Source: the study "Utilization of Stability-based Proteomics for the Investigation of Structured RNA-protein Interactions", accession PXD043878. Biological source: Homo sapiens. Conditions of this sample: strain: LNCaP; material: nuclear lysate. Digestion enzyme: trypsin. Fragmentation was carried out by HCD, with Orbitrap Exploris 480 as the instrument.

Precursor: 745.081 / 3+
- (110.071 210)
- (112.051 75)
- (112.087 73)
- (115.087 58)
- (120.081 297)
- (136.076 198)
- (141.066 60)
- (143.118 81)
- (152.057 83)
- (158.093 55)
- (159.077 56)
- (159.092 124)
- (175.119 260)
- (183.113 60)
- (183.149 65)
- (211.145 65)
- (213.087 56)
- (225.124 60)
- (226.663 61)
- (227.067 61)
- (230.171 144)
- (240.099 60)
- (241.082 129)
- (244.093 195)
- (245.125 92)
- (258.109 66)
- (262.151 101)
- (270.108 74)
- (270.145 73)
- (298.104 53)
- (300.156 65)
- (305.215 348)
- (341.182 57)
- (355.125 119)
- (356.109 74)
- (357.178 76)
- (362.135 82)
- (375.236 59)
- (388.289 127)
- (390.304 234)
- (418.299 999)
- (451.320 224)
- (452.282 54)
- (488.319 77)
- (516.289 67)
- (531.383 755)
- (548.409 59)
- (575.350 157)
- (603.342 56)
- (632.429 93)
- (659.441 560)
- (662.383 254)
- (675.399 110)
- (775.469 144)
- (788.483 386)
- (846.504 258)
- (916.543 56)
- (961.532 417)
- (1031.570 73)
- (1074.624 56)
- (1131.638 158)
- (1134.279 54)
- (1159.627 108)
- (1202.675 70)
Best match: [+304.2071]-IIQEQDAGLDALSSIISR 99%
Theoretical neutral mass: 2232.2286 Da | Share of listed intensity explained: 65% | Backbone bonds with an ion: 17 of 17 | From protein: Syntaxin-8 (STX8, Q9UNK0) | Taxon: Homo sapiens | Stretches of unproven order: none
Peak labels: imm(R-NH3) = 112.087, y1-NH3 = 158.093, y1 = 175.119, int. QE-H2O = 240.099, int. QD = 244.093, y2-NH3 = 245.125, int. QE = 258.109, y2 = 262.151, int. LDA = 300.156, tag ion = 305.215, int. DAGL = 357.178, y3 = 375.236, a1 = 390.304, b1 = 418.299, y4 = 488.319, b2 = 531.383, y5 = 575.350, b3 = 659.441, y6 = 662.383, y7 = 775.469, b4 = 788.483, y8 = 846.504, b5 = 916.543, y9 = 961.532, b6 = 1031.570, y10 = 1074.624, y11 = 1131.638, b8 = 1159.627, y12 = 1202.675